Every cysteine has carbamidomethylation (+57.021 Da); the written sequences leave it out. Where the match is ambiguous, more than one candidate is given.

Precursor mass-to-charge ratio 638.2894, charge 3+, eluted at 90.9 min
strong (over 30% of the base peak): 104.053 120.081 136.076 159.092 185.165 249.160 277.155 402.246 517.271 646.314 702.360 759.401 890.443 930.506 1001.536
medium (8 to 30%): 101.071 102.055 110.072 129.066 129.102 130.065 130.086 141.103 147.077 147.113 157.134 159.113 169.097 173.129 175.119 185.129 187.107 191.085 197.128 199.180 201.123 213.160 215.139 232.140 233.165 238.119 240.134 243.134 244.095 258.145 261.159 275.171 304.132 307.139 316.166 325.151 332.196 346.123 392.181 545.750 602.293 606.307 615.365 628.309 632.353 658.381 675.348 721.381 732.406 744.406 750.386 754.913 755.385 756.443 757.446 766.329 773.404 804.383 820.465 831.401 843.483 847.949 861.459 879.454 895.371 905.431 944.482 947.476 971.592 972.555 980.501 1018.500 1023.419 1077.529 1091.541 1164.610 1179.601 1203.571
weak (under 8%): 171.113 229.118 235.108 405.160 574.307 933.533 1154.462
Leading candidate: VSFSCANEQMIEDGIGR
Match confidence: almost certain
PTMs: only the fixed ones | Precursor mass error: +0.5 ppm | Explained intensity: 31% | Bonds covered: 10 of 16 | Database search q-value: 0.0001 | Residues the ladder does not order: V1-S2, F3-N7, G14-I15
Identified fragments: 175.119 (y(1) +R), 232.140 (y(2) +G), 402.246 (y(4) +GI), 517.271 (y(5) +D), 646.314 (y(6) +E), 759.401 (y(7) +I), 890.443 (y(8) +M), 1018.500 (y(9) +Q), 187.107 (b(2) +VS), 766.329 (b(7)), 895.371 (b(8) +E), 1023.419 (b(9) +Q), 1154.462 (b(10) +M), 628.309 (y(6)-H2O), 169.097 (b(2)-H2O), 316.166 (b(3)-H2O), 159.113 (a(2)), 101.071 (imm Q), 102.055 (imm E), 104.053 (imm M), 120.081 (imm F)

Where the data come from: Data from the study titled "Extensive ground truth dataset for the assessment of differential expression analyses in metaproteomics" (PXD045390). Protein digestion was performed with trypsin. Instrument: Orbitrap Exploris 480; fragmentation: HCD.